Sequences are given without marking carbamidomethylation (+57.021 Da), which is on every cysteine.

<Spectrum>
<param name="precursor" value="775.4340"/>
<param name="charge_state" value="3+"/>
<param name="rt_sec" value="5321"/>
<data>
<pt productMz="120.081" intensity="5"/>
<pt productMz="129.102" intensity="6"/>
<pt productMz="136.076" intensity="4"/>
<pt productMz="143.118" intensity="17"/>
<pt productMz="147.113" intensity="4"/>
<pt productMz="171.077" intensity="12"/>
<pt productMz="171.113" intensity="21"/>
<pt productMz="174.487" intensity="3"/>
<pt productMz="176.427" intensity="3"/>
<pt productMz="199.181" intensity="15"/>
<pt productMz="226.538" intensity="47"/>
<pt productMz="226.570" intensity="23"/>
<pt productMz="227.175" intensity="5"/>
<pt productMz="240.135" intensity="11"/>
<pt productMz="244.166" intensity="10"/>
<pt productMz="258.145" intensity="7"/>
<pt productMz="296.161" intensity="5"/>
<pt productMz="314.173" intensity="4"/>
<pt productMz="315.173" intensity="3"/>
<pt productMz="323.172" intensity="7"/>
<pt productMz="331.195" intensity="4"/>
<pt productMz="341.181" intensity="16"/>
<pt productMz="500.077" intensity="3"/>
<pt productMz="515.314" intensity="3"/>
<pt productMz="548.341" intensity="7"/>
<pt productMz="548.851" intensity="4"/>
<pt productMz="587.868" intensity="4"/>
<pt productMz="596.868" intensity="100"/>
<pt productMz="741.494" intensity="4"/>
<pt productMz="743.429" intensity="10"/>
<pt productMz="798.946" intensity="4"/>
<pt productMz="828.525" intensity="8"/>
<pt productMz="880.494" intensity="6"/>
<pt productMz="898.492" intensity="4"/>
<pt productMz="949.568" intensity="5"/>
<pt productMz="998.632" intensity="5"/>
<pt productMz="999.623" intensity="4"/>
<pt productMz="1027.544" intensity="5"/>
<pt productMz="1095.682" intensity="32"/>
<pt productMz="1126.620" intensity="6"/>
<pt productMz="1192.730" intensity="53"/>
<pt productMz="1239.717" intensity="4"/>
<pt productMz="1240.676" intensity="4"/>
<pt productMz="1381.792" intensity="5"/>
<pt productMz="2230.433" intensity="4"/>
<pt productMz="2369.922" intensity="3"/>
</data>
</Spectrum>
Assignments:
y1 +K	147.113
y7	743.429
y8 +H	880.494
y9 +F	1027.544
y10 +V	1126.620
y11 +L	1239.717
y17++	898.492
b2 +IL	227.175
y1-H2O	129.102
y6-NH3++	315.173
a2	199.181
immonium F	120.081
Leading candidate: ILGSGTSGVAELLVFHPVDTIAK, high
Modified residues: none
Precursor error: +0.6 ppm
Matched intensity: 14%
Bonds covered: 8 of 22
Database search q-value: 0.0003
Source protein: Mitochondrial carrier protein (FOMPIDRAFT_1025127, S8E1H9)
Residues: 17-39
Precursor neutral mass: 2323.280 Da
Residues whose order the peaks leave open: G3-T6, S7-L12, P17-A22
Likely interfering peptide: GLSTPPGLSILLASPK/2 at m/z 775.96, with b2 171.113, y2 244.166, b3 258.145, y3 331.195, y11 1095.682, y12 1192.730

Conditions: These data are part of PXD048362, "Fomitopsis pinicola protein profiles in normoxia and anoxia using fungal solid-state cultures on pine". Sampled organism(s): Fomitopsis pinicola. Digestion enzyme: trypsin. Acquisition was done on Orbitrap Exploris 480.